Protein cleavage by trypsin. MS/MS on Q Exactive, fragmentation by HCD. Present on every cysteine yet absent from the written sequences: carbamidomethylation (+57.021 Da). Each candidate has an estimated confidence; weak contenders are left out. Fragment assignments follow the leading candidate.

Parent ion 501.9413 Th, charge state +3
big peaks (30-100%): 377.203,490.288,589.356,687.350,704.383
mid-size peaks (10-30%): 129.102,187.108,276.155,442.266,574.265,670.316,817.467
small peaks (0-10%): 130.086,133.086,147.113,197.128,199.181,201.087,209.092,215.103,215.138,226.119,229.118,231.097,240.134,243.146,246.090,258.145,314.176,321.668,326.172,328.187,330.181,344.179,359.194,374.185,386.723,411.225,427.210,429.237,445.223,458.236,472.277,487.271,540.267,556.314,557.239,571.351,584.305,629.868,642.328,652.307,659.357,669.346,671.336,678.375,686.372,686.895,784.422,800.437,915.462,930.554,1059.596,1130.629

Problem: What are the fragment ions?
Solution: 129.102 is y1-H2O | 130.086 is y1-NH3 | 147.113 is y1 | 187.108 is int(DV-CO) | 197.128 is int(LT-H2O) | 201.087 is int(AE) | 215.103 is int(DV) | 215.138 is int(LT) | 229.118 is int(ID) | 231.097 is int(TE) | 243.146 is int(NK) | 246.090 is b2 | 258.145 is y2-H2O | 276.155 is y2 | 328.187 is int(IDV) | 344.179 is b6++ | 359.194 is y3-H2O | 374.185 is b3 | 377.203 is y3 | 427.210 is b4-H2O | 429.237 is int(DVLT) | 442.266 is int(KAEL) | 445.223 is b4 | 458.236 is b8++ | 472.277 is y4-H2O | 490.288 is y4 | 557.239 is b5-NH3 | 571.351 is y5-H2O | 574.265 is b5 | 589.356 is y5 | 629.868 is y11++ | 659.357 is a6 | 669.346 is b6-H2O | 678.375 is y12-NH3++ | 686.372 is y6-H2O | 686.895 is y12++ | 687.350 is b6 | 704.383 is y6 | 800.437 is b7 | 817.467 is y7 | 915.462 is b8 | 930.554 is y8 | 1059.596 is y9 | 1130.629 is y10

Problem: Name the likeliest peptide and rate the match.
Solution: MNKAELIDVLTEK
Assignment confidence: 0.99
Competing matches: -

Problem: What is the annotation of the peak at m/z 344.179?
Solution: For m/z 344.179, the assignment is b6++: the first 6 residues (MNKAEL), charge 2+.

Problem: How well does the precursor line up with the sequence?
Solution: Against the calculated m/z of 501.9411, the error is +0.4 ppm.

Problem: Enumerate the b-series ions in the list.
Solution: b2, b3, b4, b5, b6, b7 and b8.

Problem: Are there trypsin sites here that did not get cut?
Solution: Count: 1. Location: after K3.